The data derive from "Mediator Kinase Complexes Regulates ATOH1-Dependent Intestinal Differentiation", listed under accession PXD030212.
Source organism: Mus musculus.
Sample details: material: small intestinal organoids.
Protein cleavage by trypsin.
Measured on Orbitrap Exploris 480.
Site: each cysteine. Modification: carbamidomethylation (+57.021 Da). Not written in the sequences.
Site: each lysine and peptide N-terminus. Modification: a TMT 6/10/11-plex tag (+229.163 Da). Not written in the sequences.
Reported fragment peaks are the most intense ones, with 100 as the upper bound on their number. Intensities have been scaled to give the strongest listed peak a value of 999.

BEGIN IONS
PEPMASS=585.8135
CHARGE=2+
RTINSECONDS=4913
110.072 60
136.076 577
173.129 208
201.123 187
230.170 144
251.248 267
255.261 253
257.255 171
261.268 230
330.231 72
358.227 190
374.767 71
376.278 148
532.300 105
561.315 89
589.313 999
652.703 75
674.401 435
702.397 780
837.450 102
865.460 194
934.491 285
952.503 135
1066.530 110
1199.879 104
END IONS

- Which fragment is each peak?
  {"b4": 589.313, "b5": 702.397, "Y immonium": 136.076, "a5": 674.401, "b6": 865.460, "b1": 358.227, "y2-H2O": 201.123, "cleaved tag": 230.170, "a4": 561.315, "a1": 330.231}

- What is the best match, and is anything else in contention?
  {"QSSGLYSLS": "firm"}

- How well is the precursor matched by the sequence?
  Theoretical m/z 585.8138; mass error -0.6 ppm.

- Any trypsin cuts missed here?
  Count: 0.